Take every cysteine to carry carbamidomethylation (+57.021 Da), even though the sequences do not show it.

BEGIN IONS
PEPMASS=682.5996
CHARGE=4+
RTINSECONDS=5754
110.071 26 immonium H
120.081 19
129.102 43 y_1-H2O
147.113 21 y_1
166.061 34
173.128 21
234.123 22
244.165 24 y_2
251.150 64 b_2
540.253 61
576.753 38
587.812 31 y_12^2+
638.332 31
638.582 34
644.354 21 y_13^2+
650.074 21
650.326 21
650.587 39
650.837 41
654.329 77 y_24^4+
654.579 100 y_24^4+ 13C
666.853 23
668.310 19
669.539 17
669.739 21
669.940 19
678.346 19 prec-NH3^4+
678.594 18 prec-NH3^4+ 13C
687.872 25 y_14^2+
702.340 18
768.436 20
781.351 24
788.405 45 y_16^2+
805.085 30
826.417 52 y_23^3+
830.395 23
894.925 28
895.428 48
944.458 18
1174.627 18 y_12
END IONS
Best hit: IHDLREQLM(ox)NSSLGSGTASLRSNPK (0.90)
PTMs: oxidation on M9 | Molecular formula: C112H191N37O40S | Calculated monoisotopic mass: 2726.3770 Da | Mass error: -2.8 ppm | Share of listed intensity explained: 46% | Backbone bonds with an ion: 8 of 24 | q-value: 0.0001 | Protein match: Disks large homolog 4 (DLG4, P78352) | Protein positions: 404-428 | Precursor neutral mass: 2726.369 Da | Order taken from the database: D3-M9, N10-S11, G14-N23

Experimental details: Sample origin: Homo sapiens. Digest: trypsin. Fragmentation method: HCD.